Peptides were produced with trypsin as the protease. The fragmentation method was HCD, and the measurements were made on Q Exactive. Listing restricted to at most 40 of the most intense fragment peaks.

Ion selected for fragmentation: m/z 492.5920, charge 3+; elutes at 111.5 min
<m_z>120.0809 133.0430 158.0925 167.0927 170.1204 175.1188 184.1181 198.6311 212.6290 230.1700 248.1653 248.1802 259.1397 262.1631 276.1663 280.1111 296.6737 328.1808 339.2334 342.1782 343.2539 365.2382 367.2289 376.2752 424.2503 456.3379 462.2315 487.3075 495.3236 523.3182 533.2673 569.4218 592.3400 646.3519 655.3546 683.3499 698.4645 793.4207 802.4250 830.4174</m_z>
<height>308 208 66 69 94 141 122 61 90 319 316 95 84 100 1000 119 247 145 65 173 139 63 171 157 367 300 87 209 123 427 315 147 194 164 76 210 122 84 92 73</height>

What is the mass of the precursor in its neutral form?
The calculation (m/z − 1.00728) × 3 returns 1474.754 Da.

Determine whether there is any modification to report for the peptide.
Yes, the peptide bears a TMT 6/10/11-plex tag on the N-terminus and carbamidomethylation on C4.

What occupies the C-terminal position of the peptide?
R = arginine.

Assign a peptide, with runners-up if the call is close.
  [TMT6plex]-HGVC[Carbamidomethyl]FLAADTR | 99%

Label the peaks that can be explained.
175.1188	y1
276.1663	y2
462.2315	y4
533.2673	y5
646.3519	y6
793.4207	y7
367.2289	b1
184.1181	b1^2
424.2503	b2
212.6290	b2^2
523.3182	b3
262.1631	b3^2
683.3499	b4
342.1782	b4^2
830.4174	b5
158.0925	y1-NH3
259.1397	y2-NH3
339.2334	a1
495.3236	a3
655.3546	a4
802.4250	a5
120.0809	imm. F
133.0430	imm. C(cam)
230.1700	cleaved tag

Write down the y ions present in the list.
y1, y2, y4, y5, y6 and y7.

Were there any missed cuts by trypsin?
No.

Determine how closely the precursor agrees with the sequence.
Compared with the calculated m/z (492.5924), the error amounts to -0.8 ppm.

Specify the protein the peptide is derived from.
Ubiquitin-like modifier-activating enzyme 7 (UBA7, P41226), residues 142 to 152.